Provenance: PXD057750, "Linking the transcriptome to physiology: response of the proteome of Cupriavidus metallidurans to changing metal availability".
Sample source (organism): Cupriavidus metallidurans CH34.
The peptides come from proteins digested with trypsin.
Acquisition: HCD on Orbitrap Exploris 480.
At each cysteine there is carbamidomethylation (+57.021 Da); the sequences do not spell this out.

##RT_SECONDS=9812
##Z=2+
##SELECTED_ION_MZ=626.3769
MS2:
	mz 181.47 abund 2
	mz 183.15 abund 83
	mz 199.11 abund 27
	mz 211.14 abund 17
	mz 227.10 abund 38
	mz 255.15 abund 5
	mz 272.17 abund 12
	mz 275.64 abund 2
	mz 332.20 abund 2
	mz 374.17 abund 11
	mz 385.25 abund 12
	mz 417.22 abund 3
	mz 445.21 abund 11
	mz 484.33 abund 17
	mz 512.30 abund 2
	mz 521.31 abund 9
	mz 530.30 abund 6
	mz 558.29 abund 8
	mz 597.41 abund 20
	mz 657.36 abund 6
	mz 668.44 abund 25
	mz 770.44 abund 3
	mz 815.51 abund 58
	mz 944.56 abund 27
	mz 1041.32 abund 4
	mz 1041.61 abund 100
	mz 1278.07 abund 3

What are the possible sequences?
PIPEFALVLPR
Conf.: 0.99
Next best: none found

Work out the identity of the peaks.
a2 183.15 | internal-PE-CO 199.11 | b2 211.14 | internal-PE 227.10 | y2-NH3 255.15 | y2 272.17 | internal-PEF 374.17 | y3 385.25 | internal-PEFA 445.21 | y4 484.33 | y9-H2O++ 512.30 | y9++ 521.31 | internal-PEFAL 558.29 | y5 597.41 | internal-PEFALV 657.36 | y6 668.44 | y7 815.51 | y8 944.56 | y9 1041.61

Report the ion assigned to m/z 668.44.
The ion observed at m/z 668.44 is y6. It represents the last 6 residues (ALVLPR), charge 1+.

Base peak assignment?
Peak m/z 1041.61 -> y9: the last 9 residues (PEFALVLPR), charge 1+.

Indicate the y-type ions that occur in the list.
y2, y3, y4, y5, y6, y7, y8 and y9.